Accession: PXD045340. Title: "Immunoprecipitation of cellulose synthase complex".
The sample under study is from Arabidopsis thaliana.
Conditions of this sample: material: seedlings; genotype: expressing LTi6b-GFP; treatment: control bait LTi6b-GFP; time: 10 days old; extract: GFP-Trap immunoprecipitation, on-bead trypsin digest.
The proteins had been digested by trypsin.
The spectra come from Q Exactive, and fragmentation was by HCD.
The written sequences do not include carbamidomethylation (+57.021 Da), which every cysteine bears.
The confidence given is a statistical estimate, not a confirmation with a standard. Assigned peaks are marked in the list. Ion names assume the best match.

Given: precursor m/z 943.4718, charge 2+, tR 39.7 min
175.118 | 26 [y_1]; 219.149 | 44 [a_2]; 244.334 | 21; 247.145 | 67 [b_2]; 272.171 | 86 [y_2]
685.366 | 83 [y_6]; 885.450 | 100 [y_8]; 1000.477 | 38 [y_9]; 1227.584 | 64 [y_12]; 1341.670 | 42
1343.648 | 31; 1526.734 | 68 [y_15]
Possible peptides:
  VFLGQNGGLDAEGNELPR - fairly high
Precursor mass error: -2.1 ppm
Backbone bonds with an ion: 8 of 17
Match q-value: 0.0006
Observed mass: 1884.929 Da
Order not shown by the fragments: V1-F2, G4-N6, G7-L9, A11-E12, G13-L16